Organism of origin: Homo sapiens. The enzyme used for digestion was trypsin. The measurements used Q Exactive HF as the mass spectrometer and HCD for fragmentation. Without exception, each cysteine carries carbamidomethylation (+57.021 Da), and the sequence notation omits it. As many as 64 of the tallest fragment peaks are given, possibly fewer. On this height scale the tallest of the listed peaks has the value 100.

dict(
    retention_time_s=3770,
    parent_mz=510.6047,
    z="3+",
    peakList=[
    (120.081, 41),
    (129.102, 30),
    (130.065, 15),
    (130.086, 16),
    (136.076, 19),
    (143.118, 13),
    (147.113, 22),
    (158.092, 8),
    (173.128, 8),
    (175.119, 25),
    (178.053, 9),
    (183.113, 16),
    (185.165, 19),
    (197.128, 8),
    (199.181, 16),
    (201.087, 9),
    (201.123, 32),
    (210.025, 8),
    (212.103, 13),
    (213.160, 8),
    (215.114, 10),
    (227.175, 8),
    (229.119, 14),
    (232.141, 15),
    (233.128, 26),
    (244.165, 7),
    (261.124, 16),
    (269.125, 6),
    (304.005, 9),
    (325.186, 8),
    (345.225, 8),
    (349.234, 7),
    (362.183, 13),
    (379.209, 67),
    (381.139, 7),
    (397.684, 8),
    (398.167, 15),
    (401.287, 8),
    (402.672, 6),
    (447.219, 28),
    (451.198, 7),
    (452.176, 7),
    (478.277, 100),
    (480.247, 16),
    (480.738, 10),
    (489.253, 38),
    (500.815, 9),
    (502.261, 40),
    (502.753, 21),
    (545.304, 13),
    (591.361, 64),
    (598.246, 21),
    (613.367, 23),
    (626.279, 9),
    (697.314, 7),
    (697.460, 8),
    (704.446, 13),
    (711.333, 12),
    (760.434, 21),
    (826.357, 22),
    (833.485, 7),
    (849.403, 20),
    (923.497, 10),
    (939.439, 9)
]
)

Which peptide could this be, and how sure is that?
LDPNGEAEILVFGR - 0.99

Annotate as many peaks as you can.
120.081: F immonium, 158.092: y1-17, 175.119: y1, 185.165: LV-28 internal, 199.181: IL-28 internal, 201.087: EA internal, 201.123: a2, 212.103: PN internal, 213.160: LV internal, 215.114: y2-17, 227.175: IL internal, 229.119: b2, 232.141: y2, 269.125: PNG internal, 362.183: y3-17, 379.209: y3, 398.167: PNGE internal, 478.277: y4, 591.361: y5, 598.246: PNGEAE internal, 626.279: b6, 697.314: b7, 704.446: y6, 826.357: b8, 833.485: y7, 939.439: b9